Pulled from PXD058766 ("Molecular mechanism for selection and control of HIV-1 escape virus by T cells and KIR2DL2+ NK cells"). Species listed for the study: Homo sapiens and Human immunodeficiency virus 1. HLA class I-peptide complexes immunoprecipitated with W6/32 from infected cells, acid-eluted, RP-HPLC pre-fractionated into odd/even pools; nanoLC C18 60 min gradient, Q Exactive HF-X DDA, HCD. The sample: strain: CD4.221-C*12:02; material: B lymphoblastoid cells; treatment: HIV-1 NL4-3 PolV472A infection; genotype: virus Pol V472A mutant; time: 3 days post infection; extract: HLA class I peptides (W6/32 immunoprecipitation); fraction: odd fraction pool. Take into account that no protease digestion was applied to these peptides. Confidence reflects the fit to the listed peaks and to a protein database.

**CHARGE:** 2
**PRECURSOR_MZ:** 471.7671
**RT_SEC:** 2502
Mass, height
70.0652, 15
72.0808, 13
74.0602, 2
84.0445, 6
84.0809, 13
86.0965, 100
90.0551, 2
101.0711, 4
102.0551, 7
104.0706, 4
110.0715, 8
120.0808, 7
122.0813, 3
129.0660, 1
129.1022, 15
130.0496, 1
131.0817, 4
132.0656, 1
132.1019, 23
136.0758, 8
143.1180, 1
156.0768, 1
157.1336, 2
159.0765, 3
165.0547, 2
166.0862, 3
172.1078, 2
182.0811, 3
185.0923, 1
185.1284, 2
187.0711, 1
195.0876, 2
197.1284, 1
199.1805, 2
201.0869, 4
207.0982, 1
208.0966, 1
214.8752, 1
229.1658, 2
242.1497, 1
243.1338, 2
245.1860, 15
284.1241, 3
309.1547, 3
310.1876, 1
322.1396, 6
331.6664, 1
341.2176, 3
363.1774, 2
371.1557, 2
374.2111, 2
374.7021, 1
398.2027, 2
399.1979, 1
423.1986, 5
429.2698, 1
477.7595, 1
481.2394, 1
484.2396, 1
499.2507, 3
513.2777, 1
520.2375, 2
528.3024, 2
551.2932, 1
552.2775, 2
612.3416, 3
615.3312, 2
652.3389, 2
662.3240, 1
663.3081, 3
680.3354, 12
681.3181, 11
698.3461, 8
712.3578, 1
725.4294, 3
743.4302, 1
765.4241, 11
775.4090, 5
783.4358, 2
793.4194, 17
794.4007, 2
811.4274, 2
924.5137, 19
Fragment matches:
| m/z | ion |
|---|---|
| 132.1019 | y1 +L |
| 245.1860 | y2 +L |
| 528.3024 | y5 +PGE |
| 615.3312 | y6 +S |
| 743.4302 | y7 +K |
| 698.3461 | b7 |
| 811.4274 | b8 +L |
| 310.1876 | b3-H2O |
| 398.2027 | b4-NH3 |
| 551.2932 | b6-H2O |
| 552.2775 | b6-NH3 |
| 680.3354 | b7-H2O |
| 681.3181 | b7-NH3 |
| 793.4194 | b8-H2O |
| 794.4007 | b8-NH3 |
| 101.0711 | a1 |
| 172.1078 | a2 |
| 783.4358 | a8 |
| 159.0765 | internal-GE-CO |
| 185.0923 | internal-SP |
| 187.0711 | internal-GE |
| 243.1338 | internal-EL |
| 284.1241 | internal-PGE |
| 371.1557 | internal-SPGE |
| 70.0652 | imm(P) |
| 84.0445 | imm(E-H2O) |
| 84.0809 | imm(K-NH3) |
| 86.0965 | imm(L/I) |
| 102.0551 | imm(E) |
Best hit: QAKSPGELL (near certain)
PTMs: none; Error: +1.5 ppm; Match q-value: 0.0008; Protein: Fas-activated serine/threonine kinase (FASTK, Q14296); Neutral mass: 941.520 Da; Stretches of unproven order: Q1-A2, P5-E7